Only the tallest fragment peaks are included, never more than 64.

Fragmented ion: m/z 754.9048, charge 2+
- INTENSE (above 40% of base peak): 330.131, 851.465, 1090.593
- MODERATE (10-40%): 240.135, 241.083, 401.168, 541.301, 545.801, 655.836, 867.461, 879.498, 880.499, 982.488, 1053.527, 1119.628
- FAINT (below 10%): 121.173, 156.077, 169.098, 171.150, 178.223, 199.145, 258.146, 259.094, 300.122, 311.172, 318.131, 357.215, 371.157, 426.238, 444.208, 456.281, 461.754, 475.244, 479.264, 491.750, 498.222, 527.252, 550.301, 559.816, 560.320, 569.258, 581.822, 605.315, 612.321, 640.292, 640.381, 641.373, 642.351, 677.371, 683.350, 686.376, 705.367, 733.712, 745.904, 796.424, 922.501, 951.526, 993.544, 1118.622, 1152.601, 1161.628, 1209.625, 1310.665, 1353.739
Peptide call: VVTGVAN[+0.9840]ALAHRYH [99%]
PTMs: deamidation on N7
Elemental formula: C67H105N21O19
Matched intensity: 28%
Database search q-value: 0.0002
Protein: Hemoglobin fetal subunit beta (P02081)
Position in protein: 132-145
Taxon: Bos taurus
Neutral mass: 1507.795 Da
Interpreted peaks:
y1+ 156.077
y3+ 475.244
y5+ 683.350
y6+ 796.424
y7+ 867.461
y8+ 982.488
y8++ 491.750
y9+ 1053.527
y10+ 1152.601
y11+ 1209.625
y11++ 605.315
y12+ 1310.665
y12++ 655.836
y13++ 705.367
b2+ 199.145
b4+ 357.215
b5+ 456.281
b7+ 642.351
b13+ 1353.739
b13++ 677.371
b10-H2O+ 879.498
a2+ 171.150
p-H2O++ 745.904
int. VTG-H2O 240.135
int. VTG 258.146

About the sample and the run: Sample from Mus musculus. The study examines how small extracellular vesicles released by pancreatic beta cells exposed to pro-inflammatory cytokines affect beta-cell function and islet inflammation. Proteomics compared small EVs from cytokine-treated and untreated MIN6 mouse beta cells. Pelleted small EVs lysed in 2% SDS, BCA quantified, trypsin digested overnight; nanoLC-MS/MS on Orbitrap Fusion Lumos in data-dependent mode; MaxQuant/Andromeda search against mouse SwissProt, label-free with match between runs. Recorded for this sample: strain: MIN6; material: small extracellular vesicles from beta cells; treatment: pro-inflammatory cytokines. The digestion used trypsin. For these measurements the instrument was Orbitrap Fusion Lumos and fragmentation was done by HCD.